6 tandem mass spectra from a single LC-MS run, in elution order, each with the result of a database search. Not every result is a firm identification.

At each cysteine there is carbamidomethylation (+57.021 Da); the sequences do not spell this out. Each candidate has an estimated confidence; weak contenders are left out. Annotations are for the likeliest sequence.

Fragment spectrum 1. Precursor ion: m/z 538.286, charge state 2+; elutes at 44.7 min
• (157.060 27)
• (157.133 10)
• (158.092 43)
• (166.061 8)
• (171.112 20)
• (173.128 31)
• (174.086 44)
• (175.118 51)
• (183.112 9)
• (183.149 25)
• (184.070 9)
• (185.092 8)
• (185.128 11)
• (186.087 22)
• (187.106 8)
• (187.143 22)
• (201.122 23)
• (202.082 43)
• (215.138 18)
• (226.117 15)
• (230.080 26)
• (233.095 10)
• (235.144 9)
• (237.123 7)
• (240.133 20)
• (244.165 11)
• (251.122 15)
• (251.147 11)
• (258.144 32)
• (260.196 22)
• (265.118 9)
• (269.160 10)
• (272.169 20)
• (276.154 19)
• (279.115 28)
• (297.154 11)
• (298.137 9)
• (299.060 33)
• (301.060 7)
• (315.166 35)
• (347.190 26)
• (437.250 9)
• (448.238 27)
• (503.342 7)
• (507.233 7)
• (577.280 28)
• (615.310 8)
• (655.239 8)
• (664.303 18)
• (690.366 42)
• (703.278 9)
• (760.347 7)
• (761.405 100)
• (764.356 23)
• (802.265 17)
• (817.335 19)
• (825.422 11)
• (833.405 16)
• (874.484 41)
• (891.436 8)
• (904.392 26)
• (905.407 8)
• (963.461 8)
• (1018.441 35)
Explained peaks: nothing assigned
Peptide candidates: no confident match
Precursor neutral mass: 1074.557 Da

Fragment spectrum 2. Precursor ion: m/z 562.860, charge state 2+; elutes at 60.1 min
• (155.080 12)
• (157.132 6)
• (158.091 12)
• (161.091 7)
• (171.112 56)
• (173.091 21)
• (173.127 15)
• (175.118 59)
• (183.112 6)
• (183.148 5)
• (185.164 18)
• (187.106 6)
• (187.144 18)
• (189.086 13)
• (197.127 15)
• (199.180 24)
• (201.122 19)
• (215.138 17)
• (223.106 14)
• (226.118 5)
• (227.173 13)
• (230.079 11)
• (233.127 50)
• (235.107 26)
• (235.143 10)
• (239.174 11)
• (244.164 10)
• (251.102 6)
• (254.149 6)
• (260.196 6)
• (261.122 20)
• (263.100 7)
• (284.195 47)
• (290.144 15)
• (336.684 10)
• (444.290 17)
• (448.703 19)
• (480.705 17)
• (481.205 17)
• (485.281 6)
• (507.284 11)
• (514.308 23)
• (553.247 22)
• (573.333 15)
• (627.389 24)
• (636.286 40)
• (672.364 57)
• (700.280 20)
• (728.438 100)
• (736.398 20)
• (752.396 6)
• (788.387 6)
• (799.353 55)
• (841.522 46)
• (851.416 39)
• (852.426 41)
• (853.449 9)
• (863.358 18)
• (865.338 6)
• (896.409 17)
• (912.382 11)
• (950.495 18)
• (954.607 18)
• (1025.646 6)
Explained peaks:
728.438	y(6)
171.112	b(2)
284.195	b(3)
841.522	y(7)
627.389	y(5)
514.308	y(4)
954.607	y(8)
244.164	y(2)
1025.646	y(9)
485.281	int TLNR
Peptide candidates: {"VALLTLNRPK": 0.98}
Modifications: none
Calculated monoisotopic mass: 1123.7077 Da
Share of listed intensity explained: 26%
Backbone bonds with an ion: 7 of 9
Precursor neutral mass: 1123.705 Da

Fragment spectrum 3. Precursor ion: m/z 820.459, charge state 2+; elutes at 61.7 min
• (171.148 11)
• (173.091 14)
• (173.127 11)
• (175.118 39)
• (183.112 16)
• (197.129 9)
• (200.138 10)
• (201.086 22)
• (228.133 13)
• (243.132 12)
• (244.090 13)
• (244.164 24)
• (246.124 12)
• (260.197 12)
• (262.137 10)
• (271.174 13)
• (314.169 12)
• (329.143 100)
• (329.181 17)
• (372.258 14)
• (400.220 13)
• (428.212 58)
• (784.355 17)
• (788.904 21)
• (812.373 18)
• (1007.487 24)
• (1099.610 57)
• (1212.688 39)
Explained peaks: nothing assigned
Peptide candidates: no reliable match
Precursor neutral mass: 1638.903 Da

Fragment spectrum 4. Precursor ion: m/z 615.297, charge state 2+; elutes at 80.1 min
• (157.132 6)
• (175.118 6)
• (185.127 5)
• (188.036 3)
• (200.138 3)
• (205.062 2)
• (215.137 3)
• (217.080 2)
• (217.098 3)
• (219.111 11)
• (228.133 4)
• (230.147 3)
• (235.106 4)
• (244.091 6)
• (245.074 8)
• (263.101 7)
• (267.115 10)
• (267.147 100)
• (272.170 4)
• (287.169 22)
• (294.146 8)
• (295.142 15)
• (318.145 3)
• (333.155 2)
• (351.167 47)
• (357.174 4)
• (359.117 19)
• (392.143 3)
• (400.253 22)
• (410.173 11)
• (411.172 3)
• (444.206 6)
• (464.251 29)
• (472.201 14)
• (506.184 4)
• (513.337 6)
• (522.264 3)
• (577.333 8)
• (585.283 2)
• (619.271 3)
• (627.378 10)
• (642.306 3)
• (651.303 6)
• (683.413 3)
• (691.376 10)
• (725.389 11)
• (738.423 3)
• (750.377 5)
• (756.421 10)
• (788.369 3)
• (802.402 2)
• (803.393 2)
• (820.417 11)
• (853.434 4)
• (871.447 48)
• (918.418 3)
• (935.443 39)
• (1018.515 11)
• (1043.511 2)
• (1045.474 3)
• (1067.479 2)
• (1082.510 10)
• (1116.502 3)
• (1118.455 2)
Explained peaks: nothing assigned
Peptide candidates: no reliable match
Precursor neutral mass: 1228.579 Da

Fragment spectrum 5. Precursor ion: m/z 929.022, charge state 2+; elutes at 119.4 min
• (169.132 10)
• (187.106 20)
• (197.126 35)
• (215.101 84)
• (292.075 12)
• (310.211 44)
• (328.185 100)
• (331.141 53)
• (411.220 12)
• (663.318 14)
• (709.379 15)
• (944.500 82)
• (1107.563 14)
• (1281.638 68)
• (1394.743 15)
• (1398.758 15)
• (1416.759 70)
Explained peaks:
328.185	b(3)
215.101	b(2)
944.500	y(9)
1416.759	y(13)
310.211	int LPV
197.126	int PV
187.106	a(2)
1398.758	y(13)-H2O
1107.563	y(10)
411.220	int PALE
169.132	int PV-CO
Peptide candidates: {"DVILPVLYPALEANTTK": 0.90}
Modifications: none
Calculated monoisotopic mass: 1856.0295 Da
Share of listed intensity explained: 73%
Backbone bonds with an ion: 5 of 16
Precursor neutral mass: 1856.029 Da

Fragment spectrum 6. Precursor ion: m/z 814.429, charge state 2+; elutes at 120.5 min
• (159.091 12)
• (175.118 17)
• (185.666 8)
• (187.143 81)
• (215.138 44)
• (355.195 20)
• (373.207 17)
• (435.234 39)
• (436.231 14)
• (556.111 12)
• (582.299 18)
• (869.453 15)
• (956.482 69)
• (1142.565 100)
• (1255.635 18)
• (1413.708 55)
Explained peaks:
1142.565	y(9)
187.143	a(2)
956.482	y(8)
1413.708	y(12)
215.138	b(2)
435.234	y(3)
355.195	b(4)-H2O
1255.635	y(10)
582.299	y(4)
175.118	y(1)
373.207	b(4)
869.453	y(7)
159.091	imm. W
Peptide candidates: {"TLGTIWSSSLFPYR": 0.99}
Modifications: none
Calculated monoisotopic mass: 1626.8406 Da
Share of listed intensity explained: 94%
Backbone bonds with an ion: 8 of 13
Precursor neutral mass: 1626.843 Da

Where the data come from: Proteolysis was carried out with trypsin. The instrument used was Q Exactive.